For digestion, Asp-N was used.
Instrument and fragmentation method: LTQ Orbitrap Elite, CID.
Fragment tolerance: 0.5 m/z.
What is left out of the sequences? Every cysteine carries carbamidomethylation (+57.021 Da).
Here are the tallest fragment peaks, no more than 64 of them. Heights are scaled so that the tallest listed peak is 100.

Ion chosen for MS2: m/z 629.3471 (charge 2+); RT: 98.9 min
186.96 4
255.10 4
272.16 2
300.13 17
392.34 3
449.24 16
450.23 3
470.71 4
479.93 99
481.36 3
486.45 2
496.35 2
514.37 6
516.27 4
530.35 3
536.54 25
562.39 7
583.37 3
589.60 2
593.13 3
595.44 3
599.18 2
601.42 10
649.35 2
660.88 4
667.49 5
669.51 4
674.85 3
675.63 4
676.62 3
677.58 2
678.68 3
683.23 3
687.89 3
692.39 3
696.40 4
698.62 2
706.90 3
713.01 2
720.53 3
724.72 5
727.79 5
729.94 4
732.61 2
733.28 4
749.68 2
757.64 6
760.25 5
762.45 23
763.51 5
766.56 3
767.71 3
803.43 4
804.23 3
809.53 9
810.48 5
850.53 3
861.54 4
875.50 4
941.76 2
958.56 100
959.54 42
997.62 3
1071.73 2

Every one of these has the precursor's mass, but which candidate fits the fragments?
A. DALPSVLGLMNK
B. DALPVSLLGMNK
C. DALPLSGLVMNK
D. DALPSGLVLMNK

B, that is, DALPVSLLGMNK. b and y ions with a match: 13 for A, 17 for B, 11 for C and 9 for D.

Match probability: 99%
Matched peaks: 392.34 = y(3), 449.24 = y(4), 562.39 = y(5), 762.45 = y(7), 861.54 = y(8), 958.56 = y(9), 479.93 = y(9)^2, 1071.73 = y(10), 536.54 = y(10)^2, 300.13 = b(3), 496.35 = b(5), 583.37 = b(6), 696.40 = b(7), 809.53 = b(8), 997.62 = b(10), 272.16 = a(3), 450.23 = y(4) iso1, 763.51 = y(7) iso1, 810.48 = b(8) iso1, 959.54 = y(9) iso1